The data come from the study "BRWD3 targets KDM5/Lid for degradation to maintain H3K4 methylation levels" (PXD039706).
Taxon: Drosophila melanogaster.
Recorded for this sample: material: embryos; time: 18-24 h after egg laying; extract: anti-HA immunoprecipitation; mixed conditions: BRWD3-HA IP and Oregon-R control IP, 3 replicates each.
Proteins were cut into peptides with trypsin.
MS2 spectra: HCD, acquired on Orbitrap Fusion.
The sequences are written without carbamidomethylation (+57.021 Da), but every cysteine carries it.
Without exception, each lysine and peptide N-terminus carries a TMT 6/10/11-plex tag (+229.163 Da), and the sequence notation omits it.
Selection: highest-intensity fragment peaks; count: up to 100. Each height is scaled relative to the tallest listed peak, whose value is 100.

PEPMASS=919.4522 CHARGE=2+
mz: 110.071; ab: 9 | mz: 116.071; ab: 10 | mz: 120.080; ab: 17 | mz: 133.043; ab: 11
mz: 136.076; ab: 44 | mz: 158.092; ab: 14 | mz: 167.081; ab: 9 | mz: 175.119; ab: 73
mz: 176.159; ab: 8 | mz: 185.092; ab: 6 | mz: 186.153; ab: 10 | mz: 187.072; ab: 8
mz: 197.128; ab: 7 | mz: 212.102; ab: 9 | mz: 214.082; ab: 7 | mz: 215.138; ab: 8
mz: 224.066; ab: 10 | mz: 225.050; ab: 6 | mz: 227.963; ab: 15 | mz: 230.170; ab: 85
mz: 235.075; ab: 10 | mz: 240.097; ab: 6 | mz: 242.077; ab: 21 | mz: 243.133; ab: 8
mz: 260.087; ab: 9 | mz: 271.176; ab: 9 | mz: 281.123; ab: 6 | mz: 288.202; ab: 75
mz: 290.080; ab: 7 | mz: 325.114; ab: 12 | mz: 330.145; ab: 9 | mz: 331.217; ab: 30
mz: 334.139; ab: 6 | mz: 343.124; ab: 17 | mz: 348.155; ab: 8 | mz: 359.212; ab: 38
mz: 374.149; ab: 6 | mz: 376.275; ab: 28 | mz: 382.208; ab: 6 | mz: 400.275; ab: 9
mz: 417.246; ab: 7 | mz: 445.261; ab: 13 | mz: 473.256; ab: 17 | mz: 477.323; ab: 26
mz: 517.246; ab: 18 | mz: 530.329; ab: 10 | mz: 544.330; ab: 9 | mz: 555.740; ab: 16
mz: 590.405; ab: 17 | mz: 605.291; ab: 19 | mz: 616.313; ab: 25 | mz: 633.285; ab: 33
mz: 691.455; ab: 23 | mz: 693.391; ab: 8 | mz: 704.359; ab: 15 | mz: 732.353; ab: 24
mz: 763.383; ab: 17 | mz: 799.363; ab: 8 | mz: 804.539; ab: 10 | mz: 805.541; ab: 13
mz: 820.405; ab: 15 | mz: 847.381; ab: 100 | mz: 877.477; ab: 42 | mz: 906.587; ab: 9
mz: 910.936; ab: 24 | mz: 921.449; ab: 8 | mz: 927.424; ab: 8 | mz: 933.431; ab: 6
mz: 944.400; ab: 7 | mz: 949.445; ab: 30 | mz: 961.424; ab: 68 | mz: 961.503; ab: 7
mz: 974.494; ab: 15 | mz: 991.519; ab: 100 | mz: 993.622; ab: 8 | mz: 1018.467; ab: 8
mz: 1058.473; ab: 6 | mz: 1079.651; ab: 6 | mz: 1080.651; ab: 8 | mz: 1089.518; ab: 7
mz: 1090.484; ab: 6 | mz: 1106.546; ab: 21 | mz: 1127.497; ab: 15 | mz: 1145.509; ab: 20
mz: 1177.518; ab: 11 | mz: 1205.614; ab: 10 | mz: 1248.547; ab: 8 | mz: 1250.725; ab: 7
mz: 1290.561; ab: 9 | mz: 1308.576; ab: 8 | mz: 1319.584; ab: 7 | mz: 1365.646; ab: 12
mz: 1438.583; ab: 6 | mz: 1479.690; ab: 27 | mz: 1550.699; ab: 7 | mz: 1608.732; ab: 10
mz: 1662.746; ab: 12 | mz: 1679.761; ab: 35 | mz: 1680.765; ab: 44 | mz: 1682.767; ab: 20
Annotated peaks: 175.119: y1 | 288.202: y2 | 417.246: y3 | 530.329: y4 | 693.391: y5 | 877.477: y7 | 991.519: y8 | 1106.546: y9 | 1205.614: y10 | 1365.646: y11 | 1479.690: y12 | 359.212: b1 | 473.256: b2 | 633.285: b3 | 732.353: b4 | 847.381: b5 | 961.424: b6 | 1058.473: b7 | 1145.509: b8 | 1308.576: b9 | 1550.699: b11 | 158.092: y1-NH3 | 271.176: y2-NH3 | 974.494: y8-NH3 | 1089.518: y9-NH3 | 944.400: b6-NH3 | 1127.497: b8-H2O | 1290.561: b9-H2O | 331.217: a1 | 445.261: a2 | 605.291: a3 | 704.359: a4 | 933.431: a6 | 910.936: precursor-NH3++ | 167.081: int(PS-H2O) | 185.092: int(PS) | 212.102: int(NP) | 215.138: int(IE-CO) | 243.133: int(IE) | 330.145: int(PSY-H2O) | 348.155: int(PSY) | 374.149: int(NCV) | 133.043: immonium C(cam) | 136.076: immonium Y | 230.170: tag ion
Leading candidate: ENCVDNPSYIEIR 0.99
Monoisotopic mass: 1836.8879 Da
Precursor error: +1.1 ppm
Share of listed intensity explained: 61%
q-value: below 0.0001
Protein: Signal recognition particle 19 kDa protein (Srp19, P49963)
Residues: 46-58
Neutral mass: 1836.890 Da